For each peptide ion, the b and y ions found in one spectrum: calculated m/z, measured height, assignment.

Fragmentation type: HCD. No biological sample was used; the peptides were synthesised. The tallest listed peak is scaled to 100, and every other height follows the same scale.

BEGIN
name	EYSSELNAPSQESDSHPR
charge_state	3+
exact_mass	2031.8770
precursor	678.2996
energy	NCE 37
|m/z (Th)|Int.|assignment|
|:---|:---|:---|
|175.119|16|y1|
|272.172|54|y2|
|293.113|11|b2|
|349.664|3|y6²⁺|
|409.231|10|y3|
|496.263|57|y4|
|521.731|11|y9²⁺|
|570.257|58|y10²⁺|
|605.776|15|y11²⁺|
|611.290|16|y5|
|698.322|39|y6|
|823.347|3|b7|
|827.364|41|y7|
|955.423|21|y8|
|1042.455|40|y9|
|1139.508|100|y10|
|1210.545|12|y11|
|1324.588|7|y12|
END

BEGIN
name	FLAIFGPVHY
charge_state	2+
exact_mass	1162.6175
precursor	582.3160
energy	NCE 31
|m/z (Th)|Int.|assignment|
|:---|:---|:---|
|182.081|9|y1|
|261.160|100|b2|
|319.140|59|y2|
|332.197|85|b3|
|360.179|4|y6²⁺|
|416.721|2|y7²⁺|
|418.208|2|y3|
|445.281|7|b4|
|515.261|18|y4|
|572.283|50|y5|
|719.351|79|y6|
|832.435|26|y7|
|903.472|70|y8|
|1016.556|4|y9|
END

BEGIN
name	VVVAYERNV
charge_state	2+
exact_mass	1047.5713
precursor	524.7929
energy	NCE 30
|m/z (Th)|Int.|assignment|
|:---|:---|:---|
|118.086|3|y1|
|199.144|65|b2|
|298.213|14|b3|
|340.672|4|y5²⁺|
|369.250|3|b4|
|376.190|2|y6²⁺|
|388.230|5|y3|
|425.725|3|y7²⁺|
|517.273|12|y4|
|680.336|40|y5|
|751.373|66|y6|
|817.457|2|b7|
|850.442|100|y7|
|949.510|7|y8|
END

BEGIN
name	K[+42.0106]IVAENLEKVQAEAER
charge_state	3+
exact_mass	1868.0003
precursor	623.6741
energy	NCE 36
|m/z (Th)|Int.|assignment|
|:---|:---|:---|
|175.119|32|y1|
|284.197|60|b2|
|304.162|3|y2|
|375.199|32|y3|
|383.265|19|b3|
|454.302|3|b4|
|465.754|13|y8²⁺|
|504.241|15|y4|
|530.275|7|y9²⁺|
|575.278|47|y5|
|586.817|3|y10²⁺|
|643.839|18|y11²⁺|
|697.388|3|b6|
|703.337|93|y6|
|708.360|16|y12²⁺|
|743.878|38|y13²⁺|
|793.413|54|y14²⁺|
|802.405|100|y7|
|849.955|7|y15²⁺|
|930.500|70|y8|
|1059.543|71|y9|
|1172.627|23|y10|
|1286.670|10|y11|
|1415.713|9|y12|
|1486.750|4|y13|
END

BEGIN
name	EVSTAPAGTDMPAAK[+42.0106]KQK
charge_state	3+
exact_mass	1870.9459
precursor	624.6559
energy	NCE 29
|m/z (Th)|Int.|assignment|
|:---|:---|:---|
|147.113|4|y1|
|229.118|9|b2|
|275.171|3|y2|
|316.150|2|b3|
|403.266|5|y3|
|406.753|4|y7²⁺|
|472.273|3|y8²⁺|
|573.372|4|y4|
|608.821|9|y11²⁺|
|692.866|100|y13²⁺|
|715.446|2|y6|
|728.385|18|y14²⁺|
|778.909|4|y15²⁺|
|812.499|21|y7|
|822.425|18|y16²⁺|
|943.539|8|y8|
|1058.566|3|y9|
|1159.614|2|y10|
|1216.635|5|y11|
|1287.673|3|y12|
|1384.725|2|y13|
END